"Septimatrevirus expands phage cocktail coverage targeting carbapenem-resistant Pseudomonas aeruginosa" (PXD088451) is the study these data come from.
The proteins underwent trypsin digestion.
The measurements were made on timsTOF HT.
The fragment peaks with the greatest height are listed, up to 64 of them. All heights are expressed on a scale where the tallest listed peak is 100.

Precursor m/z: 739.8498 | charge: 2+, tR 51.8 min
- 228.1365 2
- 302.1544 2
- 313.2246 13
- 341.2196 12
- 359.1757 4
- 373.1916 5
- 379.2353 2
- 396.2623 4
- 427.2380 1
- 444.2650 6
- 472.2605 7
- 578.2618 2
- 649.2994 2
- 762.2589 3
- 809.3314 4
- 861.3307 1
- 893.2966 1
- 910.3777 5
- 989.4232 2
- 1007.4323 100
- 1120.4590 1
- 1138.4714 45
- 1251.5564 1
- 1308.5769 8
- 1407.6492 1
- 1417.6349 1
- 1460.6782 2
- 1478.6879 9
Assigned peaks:
578.26,y(5)+
649.30,y(6)+
809.33,y(7)+
910.38,y(8)+
1007.43,y(9)+
1138.47,y(10)+
1251.56,y(11)+
1308.58,y(12)+
1407.65,y(13)+
228.14,b(3)+
341.22,b(4)+
472.26,b(5)+
989.42,y(9)-H2O+
1120.46,y(10)-H2O+
313.22,a(4)+
444.27,a(5)+
1478.69,precursor+
302.15,int GIM
Likeliest peptide: AVGIMPTC(+57.02)AGC(+57.02)DVK
Confidence: firm, 99%
Molecular formula: C60H103N17O20S3; Theoretical neutral mass: 1477.6727 Da; Precursor error: +8.3 ppm; Intensity explained: 90%; Backbone bonds with an ion: 9 of 13; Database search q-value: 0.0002; Observed mass: 1477.685 Da; Order not fixed by the main ion series: G10-K14